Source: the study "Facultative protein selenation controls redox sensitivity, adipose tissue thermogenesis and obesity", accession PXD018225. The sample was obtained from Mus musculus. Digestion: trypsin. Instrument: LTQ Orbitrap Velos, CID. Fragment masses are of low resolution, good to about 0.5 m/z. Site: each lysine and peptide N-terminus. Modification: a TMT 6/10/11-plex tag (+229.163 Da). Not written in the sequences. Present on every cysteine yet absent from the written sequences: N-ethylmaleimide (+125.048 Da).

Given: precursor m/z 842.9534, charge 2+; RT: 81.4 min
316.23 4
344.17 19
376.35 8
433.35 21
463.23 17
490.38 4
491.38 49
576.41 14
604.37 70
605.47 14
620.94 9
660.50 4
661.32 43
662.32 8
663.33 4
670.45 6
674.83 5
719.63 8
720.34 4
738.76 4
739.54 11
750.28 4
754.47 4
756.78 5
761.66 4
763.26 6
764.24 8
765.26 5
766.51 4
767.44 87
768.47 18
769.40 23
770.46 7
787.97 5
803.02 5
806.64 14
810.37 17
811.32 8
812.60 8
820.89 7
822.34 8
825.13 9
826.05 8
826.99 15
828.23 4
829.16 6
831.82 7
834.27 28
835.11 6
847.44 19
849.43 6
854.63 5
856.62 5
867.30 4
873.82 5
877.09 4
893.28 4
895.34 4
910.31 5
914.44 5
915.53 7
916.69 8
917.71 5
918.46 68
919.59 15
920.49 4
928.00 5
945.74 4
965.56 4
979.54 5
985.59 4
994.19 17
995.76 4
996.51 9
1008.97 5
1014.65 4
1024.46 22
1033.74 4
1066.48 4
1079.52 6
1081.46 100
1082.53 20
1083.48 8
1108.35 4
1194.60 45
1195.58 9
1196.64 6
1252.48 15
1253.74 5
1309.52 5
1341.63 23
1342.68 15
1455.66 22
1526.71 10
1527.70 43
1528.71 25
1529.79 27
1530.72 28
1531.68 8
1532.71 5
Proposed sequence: NFLYAWCGK
P(correct): 99%
Modifications: only the fixed ones | Molecular formula: C75[13C]8H119N15[15N]2O18S | Calculated monoisotopic mass: 1683.8849 Da | Cleavages seen: 8 of 8 | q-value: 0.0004 | From protein: ATP-dependent RNA helicase A (Dhx9, O70133) | Location: 6-14 | Species: Mus musculus | Neutral mass: 1683.892 Da | Order taken from the database: none
Assignments: [(316.23, "a1"), (344.17, "b1"), (376.35, "y1"), (433.35, "y2"), (463.23, "a2"), (491.38, "b2"), (576.41, "a3"), (604.37, "b3"), (605.47, "b3 isotope"), (661.32, "y3"), (662.32, "y3 isotope"), (767.44, "b4"), (768.47, "b4 isotope"), (834.27, "parent-H2O++"), (847.44, "y4"), (918.46, "y5"), (919.59, "y5 isotope"), (996.51, "a6"), (1024.46, "b6"), (1081.46, "y6"), (1082.53, "y6 isotope"), (1194.60, "y7"), (1195.58, "y7 isotope"), (1252.48, "b7"), (1309.52, "b8"), (1341.63, "y8"), (1342.68, "y8 isotope")]